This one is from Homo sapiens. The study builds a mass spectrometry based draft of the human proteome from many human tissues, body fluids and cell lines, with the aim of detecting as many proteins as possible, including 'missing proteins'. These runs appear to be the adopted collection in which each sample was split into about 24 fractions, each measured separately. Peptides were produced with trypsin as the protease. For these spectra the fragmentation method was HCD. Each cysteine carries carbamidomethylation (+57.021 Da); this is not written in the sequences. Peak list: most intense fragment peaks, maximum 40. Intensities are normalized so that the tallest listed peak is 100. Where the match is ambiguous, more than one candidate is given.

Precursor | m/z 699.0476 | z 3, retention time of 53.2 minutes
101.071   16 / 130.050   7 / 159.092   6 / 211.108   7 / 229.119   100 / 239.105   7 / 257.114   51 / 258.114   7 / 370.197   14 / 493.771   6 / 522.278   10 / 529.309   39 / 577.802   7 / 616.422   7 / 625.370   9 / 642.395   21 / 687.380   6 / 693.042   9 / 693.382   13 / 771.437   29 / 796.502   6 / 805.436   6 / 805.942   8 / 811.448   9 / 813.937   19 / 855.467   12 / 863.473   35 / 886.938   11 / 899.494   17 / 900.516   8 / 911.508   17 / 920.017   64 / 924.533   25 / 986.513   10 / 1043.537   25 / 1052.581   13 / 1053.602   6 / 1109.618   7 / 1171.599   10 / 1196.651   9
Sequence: (ac)-DVLVRWLQGSQELPREK
Reliability: very high
Also possible: none
Modifications: acetylation on the N-terminus; Formula: C93H151N27O28; Theoretical neutral mass: 2094.1222 Da; Error: -0.6 ppm; Share of listed intensity explained: 88%; Neutral mass: 2094.121 Da; Stretches of unproven order: D1-V2, P14-K17
Matched peaks:
immonium Q 101.071
a1 130.050
immonium W 159.092
a2 229.119
b2-H2O 239.105
b2 257.114
b3 370.197
y8^2+ 493.771
y9^2+ 522.278
y4 529.309
y10-NH3^2+ 577.802
b5 625.370
y5 642.395
precursor-H2O^3+ 693.042
precursor-NH3^3+ 693.382
y6 771.437
y13-NH3^2+ 805.436
y13-NH3^2+ isotope 805.942
b6 811.448
y13^2+ 813.937
y14^2+ 863.473
y7 899.494
y15-NH3^2+ 911.508
y15^2+ 920.017
b7 924.533
y9 1043.537
b8 1052.581
b9 1109.618
y10 1171.599
b10 1196.651